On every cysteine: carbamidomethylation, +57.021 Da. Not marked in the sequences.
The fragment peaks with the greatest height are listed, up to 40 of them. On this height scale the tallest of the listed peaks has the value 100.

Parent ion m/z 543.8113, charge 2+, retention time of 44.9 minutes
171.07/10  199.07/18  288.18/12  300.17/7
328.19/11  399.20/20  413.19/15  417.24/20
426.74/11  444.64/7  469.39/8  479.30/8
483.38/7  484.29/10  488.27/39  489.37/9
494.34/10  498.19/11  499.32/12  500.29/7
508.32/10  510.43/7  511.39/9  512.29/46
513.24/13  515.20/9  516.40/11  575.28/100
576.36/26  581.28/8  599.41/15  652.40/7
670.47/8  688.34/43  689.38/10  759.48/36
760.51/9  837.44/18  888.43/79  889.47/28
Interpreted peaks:
288.18: y2
417.24: y3
488.27: y4
575.28: y5
688.34: y6
759.48: y7
888.43: y8
444.64: y8++
199.07: b2
328.19: b3
399.20: b4
512.29: b5
599.41: b6
581.28: b6-H2O
652.40: b7-H2O
171.07: a2
300.17: a3
484.29: a5
494.34: y9++ or b5-H2O
489.37: y4 M+1
513.24: b5 M+1
576.36: y5 M+1
689.38: y6 M+1
760.51: y7 M+1
889.47: y8 M+1
Top candidate: VVEALSAELR
Confidence: 99%
Mods: none
Molecular formula: C47H83N13O16
Precursor error: -0.0 ppm
Bond coverage: 7 of 9
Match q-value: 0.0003
Order not shown by the fragments: L9-R10

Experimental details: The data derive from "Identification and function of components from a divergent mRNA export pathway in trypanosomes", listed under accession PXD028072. Organism of origin: Trypanosoma cruzi Dm28c. Sample conditions: strain: Dm28c; treatment: pull-down bait TcSub2. The sample was digested using trypsin. The data come from LTQ Orbitrap XL ETD. Fragments were measured at unit resolution, so match them within 0.5 m/z.